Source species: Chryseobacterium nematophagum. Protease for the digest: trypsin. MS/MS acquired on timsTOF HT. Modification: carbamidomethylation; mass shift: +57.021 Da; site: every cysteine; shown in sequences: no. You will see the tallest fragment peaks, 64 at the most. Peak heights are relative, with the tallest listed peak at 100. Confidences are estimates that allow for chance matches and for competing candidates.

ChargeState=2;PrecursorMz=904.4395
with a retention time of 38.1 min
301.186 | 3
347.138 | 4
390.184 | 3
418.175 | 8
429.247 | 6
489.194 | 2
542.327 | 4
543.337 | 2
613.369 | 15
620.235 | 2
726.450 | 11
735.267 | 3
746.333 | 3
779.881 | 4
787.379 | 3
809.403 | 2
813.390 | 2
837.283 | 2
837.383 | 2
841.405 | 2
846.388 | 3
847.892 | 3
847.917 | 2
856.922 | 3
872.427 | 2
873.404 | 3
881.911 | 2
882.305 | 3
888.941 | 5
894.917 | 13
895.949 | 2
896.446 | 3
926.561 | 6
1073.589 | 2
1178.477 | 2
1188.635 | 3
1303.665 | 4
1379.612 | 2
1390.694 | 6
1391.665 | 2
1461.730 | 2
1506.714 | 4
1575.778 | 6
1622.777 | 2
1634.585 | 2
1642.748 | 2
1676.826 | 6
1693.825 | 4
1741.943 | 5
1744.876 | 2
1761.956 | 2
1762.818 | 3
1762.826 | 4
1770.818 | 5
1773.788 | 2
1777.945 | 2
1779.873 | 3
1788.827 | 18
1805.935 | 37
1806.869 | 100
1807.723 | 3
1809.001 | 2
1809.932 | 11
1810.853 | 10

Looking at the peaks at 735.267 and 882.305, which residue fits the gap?
Observed 147.038, residue mass 147.035, matched to methionine (M) with oxidation.

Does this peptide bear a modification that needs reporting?
Modified: yes (oxidation on M8).

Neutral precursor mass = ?
Computed: 1806.864 Da. Method: (m/z − 1.00728) × 2.

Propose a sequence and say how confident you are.
MTNASDDM[Oxidation]SLLAIQGPK
Confidence: 0.99

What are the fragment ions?
301.186 y3 | 347.138 b3 | 390.184 a4 | 418.175 b4 | 429.247 y4 | 542.327 y5 | 613.369 y6 | 620.235 b6 | 726.450 y7 | 735.267 b7 | 779.881 y15-NH3²⁺ | 882.305 b8 | 926.561 y9 | 1073.589 y10 | 1178.477 b11-NH3 | 1188.635 y11 | 1303.665 y12 | 1379.612 b13 | 1390.694 y13 | 1461.730 y14 | 1575.778 y15 | 1676.826 y16

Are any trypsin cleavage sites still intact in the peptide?
No missed sites.

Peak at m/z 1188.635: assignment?
The annotation at m/z 1188.635 is y11, which stands for the last 11 residues (DMSLLAIQGPK), charge 1+.

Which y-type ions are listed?
y3, y4, y5, y6, y7, y9, y10, y11, y12, y13, y14, y15 and y16.

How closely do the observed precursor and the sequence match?
By calculation the m/z is 904.4319, which means an error of +8.4 ppm.